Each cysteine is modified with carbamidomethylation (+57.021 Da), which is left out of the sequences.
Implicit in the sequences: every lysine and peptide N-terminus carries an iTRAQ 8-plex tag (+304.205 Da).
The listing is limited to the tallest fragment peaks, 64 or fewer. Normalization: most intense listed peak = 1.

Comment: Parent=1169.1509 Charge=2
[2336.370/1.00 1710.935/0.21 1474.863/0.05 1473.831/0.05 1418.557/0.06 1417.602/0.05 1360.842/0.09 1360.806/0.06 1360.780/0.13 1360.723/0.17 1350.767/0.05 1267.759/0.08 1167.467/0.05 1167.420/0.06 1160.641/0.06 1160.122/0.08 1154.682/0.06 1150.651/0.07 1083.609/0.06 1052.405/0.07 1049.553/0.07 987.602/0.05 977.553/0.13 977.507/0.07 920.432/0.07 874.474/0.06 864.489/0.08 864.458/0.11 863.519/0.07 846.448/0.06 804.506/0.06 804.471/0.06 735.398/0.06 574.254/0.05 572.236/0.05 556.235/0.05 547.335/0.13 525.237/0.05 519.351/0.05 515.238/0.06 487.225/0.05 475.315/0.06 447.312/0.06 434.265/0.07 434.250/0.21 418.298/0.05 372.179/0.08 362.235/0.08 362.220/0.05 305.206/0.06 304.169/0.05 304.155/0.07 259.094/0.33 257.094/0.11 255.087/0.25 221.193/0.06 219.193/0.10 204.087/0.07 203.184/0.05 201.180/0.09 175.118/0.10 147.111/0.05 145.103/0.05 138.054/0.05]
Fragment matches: 175.118 = y1; 434.250 = b1; 519.351 = a2; 547.335 = b2; 846.448 = b5-18; 864.458 = b5; 874.474 = y8; 977.553 = b6; 1160.641 = p-17^2+; 1350.767 = b9; 1360.780 = y12; 1473.831 = y13
Top candidate: EITSELPIYLANSLNSLR
Match confidence: probable
Other candidates: none close
Monoisotopic mass: 2336.2894 Da
Precursor mass error: -0.9 ppm
Share of listed intensity explained: 19%
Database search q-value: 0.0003
Neutral mass: 2336.287 Da

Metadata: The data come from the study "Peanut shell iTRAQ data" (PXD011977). Biological source: Arachis hypogaea. Recorded for this sample: run type: fraction series; material: shell; extract: high-pH reversed-phase peptide fraction; itraq channels: mixed treatment conditions. Protein digestion was performed with trypsin. Data were collected on TripleTOF 5600.